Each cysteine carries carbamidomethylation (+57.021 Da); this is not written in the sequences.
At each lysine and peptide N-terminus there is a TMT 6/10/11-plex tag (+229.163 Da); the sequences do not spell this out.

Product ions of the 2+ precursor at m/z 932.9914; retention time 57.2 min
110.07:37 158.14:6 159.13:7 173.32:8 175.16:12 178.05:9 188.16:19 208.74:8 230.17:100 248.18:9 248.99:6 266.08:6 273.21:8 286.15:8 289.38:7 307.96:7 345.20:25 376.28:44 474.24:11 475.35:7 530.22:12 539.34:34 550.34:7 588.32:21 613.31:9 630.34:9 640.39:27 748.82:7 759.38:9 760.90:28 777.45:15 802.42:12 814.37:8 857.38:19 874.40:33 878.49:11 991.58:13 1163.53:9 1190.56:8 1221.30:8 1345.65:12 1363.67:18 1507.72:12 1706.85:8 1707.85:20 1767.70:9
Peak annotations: 110.07: imm. H; 230.17: tag ion; 286.15: int ER; 345.20: b1+; 376.28: y1+; 474.24: b2+; 530.22: int ERED; 539.34: y2+; 613.31: b8++; 630.34: b3+; 640.39: y3+; 759.38: b4+; 760.90: y10++; 777.45: y4+; 857.38: b5-NH3+; 874.40: b5+; 878.49: y5+; 991.58: y6+
Plausible peptides: {"DEREDITHTYK": "99%"}
Modified residues: only the fixed ones
Molecular formula: C75[13C]8H131N19[15N]2O27
Precursor error: -2.7 ppm
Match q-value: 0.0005
From protein: Protein-glutamine gamma-glutamyltransferase 2 (TGM2, P21980)
Protein positions: 434-444
Measured neutral mass: 1863.968 Da
Residues whose order the peaks leave open: none

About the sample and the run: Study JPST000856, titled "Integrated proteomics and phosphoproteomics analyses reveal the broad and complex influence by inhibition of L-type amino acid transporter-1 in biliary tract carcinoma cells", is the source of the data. Taxon: Homo sapiens. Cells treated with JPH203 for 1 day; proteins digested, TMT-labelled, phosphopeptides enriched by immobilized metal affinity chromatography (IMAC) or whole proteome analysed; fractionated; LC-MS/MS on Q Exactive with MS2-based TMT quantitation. The sample: strain: KKU-100; material: biliary tract cancer cells; extract: whole proteome. Digest: trypsin. Instrument used: Q Exactive.